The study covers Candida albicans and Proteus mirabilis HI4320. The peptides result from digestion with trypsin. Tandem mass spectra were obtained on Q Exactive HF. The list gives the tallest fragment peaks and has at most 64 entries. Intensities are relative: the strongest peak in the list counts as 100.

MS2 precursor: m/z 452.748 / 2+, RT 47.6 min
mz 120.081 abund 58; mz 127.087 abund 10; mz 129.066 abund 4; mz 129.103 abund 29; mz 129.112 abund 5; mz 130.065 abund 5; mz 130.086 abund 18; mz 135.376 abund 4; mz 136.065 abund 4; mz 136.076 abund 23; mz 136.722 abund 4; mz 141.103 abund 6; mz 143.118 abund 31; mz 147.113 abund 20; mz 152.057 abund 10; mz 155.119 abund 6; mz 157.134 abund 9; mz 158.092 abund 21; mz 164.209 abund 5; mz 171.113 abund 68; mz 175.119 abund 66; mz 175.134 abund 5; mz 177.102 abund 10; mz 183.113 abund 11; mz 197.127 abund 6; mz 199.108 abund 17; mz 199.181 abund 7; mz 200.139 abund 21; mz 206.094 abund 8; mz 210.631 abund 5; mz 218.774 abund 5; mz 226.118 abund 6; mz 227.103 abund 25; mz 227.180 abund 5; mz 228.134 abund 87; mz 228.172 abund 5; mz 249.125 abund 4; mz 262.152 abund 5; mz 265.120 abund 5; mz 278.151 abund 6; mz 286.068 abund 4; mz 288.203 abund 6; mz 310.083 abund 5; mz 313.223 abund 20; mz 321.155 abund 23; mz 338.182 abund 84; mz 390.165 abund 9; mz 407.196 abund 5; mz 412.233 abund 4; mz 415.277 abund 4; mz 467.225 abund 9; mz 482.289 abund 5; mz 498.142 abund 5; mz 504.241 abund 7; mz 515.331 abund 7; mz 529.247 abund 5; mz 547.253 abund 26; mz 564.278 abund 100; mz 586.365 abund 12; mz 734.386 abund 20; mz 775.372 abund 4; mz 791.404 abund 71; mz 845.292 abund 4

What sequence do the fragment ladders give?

Precursor m/z 452.748, charge 2+, neutral mass 903.481 Da.

y series | from C-terminus | start H2O + H+ (19.018):
y1 175.119: +156.101 = R
y2 338.182: +163.063 = Y
y3 467.225: +129.043 = E
y4 564.278: +97.053 = P
y6 734.386: +170.108 = maybe A + V, or G + L/I; order not shown
y7 791.404: +57.018 = G
Spacing between the final y ion and MH+: 113.08 = L/I

Beginning at a proton (1.007), read the b ions from the N-terminus:
b2 171.113: +170.106 = maybe A + V, or G + L/I; order not shown
b3 228.134: +57.021 = G

The complement of y 564.278 lies 113.08 from b 228.134: L/I

The match is LGGLPEYR (calculated mass 903.481 Da). The masses do not tell L from I, so that choice is not read from the ladders.

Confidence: 99%
Ion assignments:
129.11	imm. R
136.08	imm. Y
143.12	a2
158.09	y1-NH3
171.11	b2
175.12	y1
199.11	int(PE-CO)
200.14	a3
227.10	int(PE)
228.13	b3
321.16	y2-NH3
338.18	y2
390.17	int(PEY)
467.23	y3
547.25	y4-NH3
564.28	y4
734.39	y6
791.40	y7